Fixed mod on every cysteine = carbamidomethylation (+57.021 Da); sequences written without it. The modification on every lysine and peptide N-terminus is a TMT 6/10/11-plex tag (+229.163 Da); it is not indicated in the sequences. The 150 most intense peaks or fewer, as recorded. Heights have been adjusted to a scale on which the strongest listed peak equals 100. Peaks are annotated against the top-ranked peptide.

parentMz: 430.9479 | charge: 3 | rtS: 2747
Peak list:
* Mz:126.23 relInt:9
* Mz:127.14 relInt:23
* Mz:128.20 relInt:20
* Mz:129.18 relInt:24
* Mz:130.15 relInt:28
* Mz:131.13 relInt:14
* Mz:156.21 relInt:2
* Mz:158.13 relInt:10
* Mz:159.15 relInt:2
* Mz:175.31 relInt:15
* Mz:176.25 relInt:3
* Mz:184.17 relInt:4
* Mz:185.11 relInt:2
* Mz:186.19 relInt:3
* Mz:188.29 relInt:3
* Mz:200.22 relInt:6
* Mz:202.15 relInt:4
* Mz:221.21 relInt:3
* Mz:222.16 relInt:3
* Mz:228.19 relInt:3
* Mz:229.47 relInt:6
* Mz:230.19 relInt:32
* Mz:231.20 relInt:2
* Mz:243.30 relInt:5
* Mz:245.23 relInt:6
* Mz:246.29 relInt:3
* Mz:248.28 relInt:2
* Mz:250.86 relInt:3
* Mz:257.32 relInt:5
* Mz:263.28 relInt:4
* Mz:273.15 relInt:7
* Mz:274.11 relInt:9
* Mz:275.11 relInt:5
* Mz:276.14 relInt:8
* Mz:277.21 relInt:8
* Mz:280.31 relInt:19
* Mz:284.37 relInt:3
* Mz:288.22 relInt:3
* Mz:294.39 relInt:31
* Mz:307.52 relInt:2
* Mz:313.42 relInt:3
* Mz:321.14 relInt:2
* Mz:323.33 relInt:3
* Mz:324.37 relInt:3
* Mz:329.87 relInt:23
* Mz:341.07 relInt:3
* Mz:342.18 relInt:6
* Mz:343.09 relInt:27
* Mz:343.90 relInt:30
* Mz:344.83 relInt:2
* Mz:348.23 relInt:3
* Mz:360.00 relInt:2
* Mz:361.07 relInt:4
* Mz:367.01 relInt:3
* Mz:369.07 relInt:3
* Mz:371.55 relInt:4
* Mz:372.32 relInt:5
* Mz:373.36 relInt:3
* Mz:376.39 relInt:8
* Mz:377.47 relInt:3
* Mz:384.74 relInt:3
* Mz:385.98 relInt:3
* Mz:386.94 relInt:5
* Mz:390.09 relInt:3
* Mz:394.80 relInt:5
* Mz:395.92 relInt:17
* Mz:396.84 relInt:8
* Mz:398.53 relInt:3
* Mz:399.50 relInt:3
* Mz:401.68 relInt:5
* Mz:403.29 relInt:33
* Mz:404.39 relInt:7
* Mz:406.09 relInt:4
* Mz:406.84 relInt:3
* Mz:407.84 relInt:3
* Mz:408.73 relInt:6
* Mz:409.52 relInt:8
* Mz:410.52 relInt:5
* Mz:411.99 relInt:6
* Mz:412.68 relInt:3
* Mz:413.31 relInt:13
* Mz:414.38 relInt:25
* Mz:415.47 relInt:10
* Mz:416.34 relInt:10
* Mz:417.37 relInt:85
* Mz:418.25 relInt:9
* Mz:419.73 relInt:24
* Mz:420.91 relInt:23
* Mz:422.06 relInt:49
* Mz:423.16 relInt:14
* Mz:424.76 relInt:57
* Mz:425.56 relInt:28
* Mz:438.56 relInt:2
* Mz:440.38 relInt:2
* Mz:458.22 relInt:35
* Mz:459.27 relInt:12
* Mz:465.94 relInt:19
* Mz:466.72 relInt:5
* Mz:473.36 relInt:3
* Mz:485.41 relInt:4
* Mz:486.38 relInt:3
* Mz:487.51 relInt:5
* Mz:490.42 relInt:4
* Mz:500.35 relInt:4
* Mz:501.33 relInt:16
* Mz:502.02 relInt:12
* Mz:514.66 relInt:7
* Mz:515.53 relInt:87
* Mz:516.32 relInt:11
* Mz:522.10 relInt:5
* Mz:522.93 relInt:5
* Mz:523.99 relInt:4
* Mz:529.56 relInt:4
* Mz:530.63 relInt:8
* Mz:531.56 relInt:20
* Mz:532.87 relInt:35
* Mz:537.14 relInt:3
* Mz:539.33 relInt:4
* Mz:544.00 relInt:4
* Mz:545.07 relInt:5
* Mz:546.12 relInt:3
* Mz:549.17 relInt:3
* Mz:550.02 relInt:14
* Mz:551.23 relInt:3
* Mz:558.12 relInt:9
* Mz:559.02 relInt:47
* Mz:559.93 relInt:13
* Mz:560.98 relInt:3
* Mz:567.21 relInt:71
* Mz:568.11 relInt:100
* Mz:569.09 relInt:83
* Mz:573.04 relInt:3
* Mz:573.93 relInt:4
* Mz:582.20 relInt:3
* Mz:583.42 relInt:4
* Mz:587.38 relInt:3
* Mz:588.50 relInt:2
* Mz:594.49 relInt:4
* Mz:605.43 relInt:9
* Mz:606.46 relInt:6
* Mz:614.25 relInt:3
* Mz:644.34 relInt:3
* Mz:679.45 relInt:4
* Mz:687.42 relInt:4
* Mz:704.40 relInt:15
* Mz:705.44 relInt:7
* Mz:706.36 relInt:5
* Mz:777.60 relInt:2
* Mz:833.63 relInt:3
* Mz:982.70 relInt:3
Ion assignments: 158.13 is y_1-NH3; 175.31 is y_1; 294.39 is b_1^2; 343.90 is b_2^2 or y_6-H2O^2; 417.37 is b_3^2; 458.22 is y_4; 459.27 is y_4 13C; 465.94 is b_4^2; 515.53 is b_5^2; 550.02 is b_6-H2O^2; 559.02 is b_6^2; 605.43 is y_5; 704.40 is y_6; 705.44 is y_6 13C; 833.63 is b_3
Ranked matches:
1) KVFPVSR	near certain
Monoisotopic mass: 1289.8225 Da
Share of listed intensity explained: 24%
Bonds covered: 6 of 6
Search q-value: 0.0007
Protein: GTPase Era, mitochondrial (ERAL1, O75616)
Taxon: Homo sapiens
Measured neutral mass: 1289.822 Da
Residues whose order the peaks leave open: none

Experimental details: In terms of species, the sample is from Homo sapiens. Conditions of this sample: material: GFP-trap pulldown from cultured cells; treatment: GFP-trap pull-down; method: TMT 10plex, high-pH fractionated, SPS-MS3, Proteome Discoverer result file. Protease for the digest: trypsin. Fragmentation used: CID. Fragment m/z values are accurate only to about 0.5.